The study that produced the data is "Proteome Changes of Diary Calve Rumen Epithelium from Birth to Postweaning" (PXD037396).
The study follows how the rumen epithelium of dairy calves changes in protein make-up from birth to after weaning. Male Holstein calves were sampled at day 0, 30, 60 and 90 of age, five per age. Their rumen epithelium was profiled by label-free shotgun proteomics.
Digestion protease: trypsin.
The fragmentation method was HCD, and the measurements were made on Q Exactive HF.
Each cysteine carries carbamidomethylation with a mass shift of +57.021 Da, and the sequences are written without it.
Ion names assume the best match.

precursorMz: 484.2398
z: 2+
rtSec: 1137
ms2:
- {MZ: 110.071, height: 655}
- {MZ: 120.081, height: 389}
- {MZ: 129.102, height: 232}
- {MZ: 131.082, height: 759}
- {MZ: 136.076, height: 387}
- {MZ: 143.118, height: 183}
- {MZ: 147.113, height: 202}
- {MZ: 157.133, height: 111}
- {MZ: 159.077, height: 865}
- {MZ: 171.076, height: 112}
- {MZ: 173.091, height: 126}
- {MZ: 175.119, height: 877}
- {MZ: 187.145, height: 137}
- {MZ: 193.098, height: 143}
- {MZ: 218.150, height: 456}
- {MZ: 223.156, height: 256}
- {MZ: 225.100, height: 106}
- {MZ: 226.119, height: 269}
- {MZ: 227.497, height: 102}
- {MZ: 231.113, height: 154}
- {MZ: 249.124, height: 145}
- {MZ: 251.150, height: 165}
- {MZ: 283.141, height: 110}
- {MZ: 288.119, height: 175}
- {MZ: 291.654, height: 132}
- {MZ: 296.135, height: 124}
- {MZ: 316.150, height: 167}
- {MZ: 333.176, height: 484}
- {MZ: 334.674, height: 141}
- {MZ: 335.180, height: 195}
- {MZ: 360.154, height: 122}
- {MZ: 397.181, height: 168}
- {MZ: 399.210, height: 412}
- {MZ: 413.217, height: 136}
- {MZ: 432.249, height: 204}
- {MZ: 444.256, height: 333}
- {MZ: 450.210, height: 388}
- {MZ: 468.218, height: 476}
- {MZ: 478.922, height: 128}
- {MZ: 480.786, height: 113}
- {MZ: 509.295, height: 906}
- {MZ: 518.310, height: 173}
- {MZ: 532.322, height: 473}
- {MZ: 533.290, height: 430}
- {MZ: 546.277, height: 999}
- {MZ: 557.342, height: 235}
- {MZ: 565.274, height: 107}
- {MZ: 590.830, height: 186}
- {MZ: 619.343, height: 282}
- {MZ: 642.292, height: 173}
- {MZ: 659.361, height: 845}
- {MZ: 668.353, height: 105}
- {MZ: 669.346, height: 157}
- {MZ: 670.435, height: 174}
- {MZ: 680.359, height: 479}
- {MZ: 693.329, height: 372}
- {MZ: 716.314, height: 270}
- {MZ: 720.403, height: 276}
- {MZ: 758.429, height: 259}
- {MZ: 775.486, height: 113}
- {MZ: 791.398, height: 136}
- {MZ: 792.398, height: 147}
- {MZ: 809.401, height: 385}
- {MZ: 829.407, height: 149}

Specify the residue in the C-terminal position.
Lysine, K.

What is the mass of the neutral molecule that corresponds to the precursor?
Taking the proton mass 1.00728 off the m/z and then multiplying by 2 gives 966.465 Da.

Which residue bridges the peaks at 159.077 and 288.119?
The difference is 129.042, which corresponds to glutamate (E), residue mass 129.043.

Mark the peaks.
120.08 (immonium F); 129.10 (y1-H2O); 131.08 (a2); 147.11 (y1); 159.08 (b2); 218.15 (y2); 288.12 (b3); 316.15 (y3-NH3); 333.18 (y3); 432.25 (y4); 533.29 (y5); 680.36 (y6); 791.40 (y7-H2O); 809.40 (y7)

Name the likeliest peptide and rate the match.
* SAEFTVDAK 99%

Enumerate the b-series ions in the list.
b2 and b3.

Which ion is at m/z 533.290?
It is y5 at m/z 533.290: the last 5 residues (TVDAK), charge 1+.

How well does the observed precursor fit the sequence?
m/z calculated: 484.2402. Resulting error: -0.8 ppm.